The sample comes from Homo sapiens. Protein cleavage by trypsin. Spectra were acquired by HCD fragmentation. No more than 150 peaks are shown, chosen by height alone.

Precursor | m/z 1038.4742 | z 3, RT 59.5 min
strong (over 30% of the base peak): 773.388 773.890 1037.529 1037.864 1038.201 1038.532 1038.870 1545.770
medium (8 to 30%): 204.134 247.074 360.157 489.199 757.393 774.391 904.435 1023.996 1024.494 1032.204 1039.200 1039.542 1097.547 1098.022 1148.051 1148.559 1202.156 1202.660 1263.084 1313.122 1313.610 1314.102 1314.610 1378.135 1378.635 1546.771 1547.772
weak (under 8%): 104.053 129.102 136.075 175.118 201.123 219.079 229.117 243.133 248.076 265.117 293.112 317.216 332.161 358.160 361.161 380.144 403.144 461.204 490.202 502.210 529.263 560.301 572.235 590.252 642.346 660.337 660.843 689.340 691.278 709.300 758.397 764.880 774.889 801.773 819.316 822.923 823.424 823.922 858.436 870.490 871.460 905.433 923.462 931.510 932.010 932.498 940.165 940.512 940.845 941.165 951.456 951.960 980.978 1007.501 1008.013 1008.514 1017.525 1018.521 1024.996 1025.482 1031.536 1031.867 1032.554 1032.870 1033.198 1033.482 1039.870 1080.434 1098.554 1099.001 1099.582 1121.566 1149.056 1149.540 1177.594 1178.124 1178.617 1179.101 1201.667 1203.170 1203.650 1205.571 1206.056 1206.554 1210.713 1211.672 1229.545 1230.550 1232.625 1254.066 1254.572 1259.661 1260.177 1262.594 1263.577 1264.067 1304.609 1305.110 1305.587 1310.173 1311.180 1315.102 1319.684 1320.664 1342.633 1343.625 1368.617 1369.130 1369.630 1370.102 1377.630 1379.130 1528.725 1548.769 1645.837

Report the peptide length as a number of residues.
It has 28 residues.

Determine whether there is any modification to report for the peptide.
Nope.

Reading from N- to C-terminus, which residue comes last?
Residue: lysine (K).

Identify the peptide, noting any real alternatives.
MDIETNDTFSDEAVPESSKISQENEIGK
Chance of being right: 99%

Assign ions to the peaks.
104.05 immonium M | 129.10 y1-H2O | 201.12 internal IS | 204.13 y2 | 219.08 a2 | 229.12 internal DI | 243.13 internal IE | 247.07 b2 | 248.08 b2 iso1 | 317.22 y3 | 332.16 a3 | 358.16 internal DIE | 360.16 b3 | 361.16 b3 iso1 | 403.14 internal SDEA | 461.20 a4 | 489.20 b4 | 490.20 b4 iso1 | 529.26 internal PESSK | 560.30 y5 | 572.24 b5-H2O | 590.25 b5 | 642.35 internal PESSKI | 660.34 y12 2+ | 660.84 y12 2+ iso1 | 689.34 y6 | 764.88 y14-NH3 2+ | 773.39 y14 2+ | 773.89 y14 2+ iso1 | 774.39 y14 2+ iso2 | 774.89 y14 2+ iso3 | 819.32 b7 | 822.92 y15 2+ | 823.42 y15 2+ iso1 | 823.92 y15 2+ iso2 | 858.44 y16 2+ | 904.44 y8 | 905.43 y8 iso1 | 1017.53 y9 | 1018.52 y9 iso1 | 1024.00 y19 2+ | 1024.49 y19 2+ iso1 | 1025.00 y19 2+ iso2 | 1097.55 y20 2+ | 1148.05 y21 2+ | 1148.56 y21 2+ iso1 | 1149.06 y21 2+ iso2 | 1205.57 y22 2+ | 1232.63 y11 | 1254.07 y23-NH3 2+ | 1254.57 y23-NH3 2+ iso1 | 1262.59 y23 2+ | 1304.61 y24-NH3 2+ | 1305.11 y24-NH3 2+ iso1 | 1313.12 y24 2+ | 1319.68 y12 | 1368.62 y25-H2O 2+ | 1369.13 y25-H2O 2+ iso1 | 1369.63 y25-H2O 2+ iso2 | 1377.63 y25 2+ | 1378.14 y25 2+ iso1 | 1378.64 y25 2+ iso2 | 1379.13 y25 2+ iso3 | 1528.73 y14-NH3 | 1545.77 y14 | 1546.77 y14 iso1 | 1547.77 y14 iso2 | 1548.77 y14 iso3

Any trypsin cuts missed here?
The count is 1, after K19.

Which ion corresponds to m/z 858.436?
Peak at m/z 858.436, assigned y16 2+: the last 16 residues (AVPESSKISQENEIGK), charge 2+.

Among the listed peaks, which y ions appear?
y2, y3, y5, y6, y8, y9, y11, y12, y14, y15, y16, y19, y20, y21, y22, y23, y24 and y25.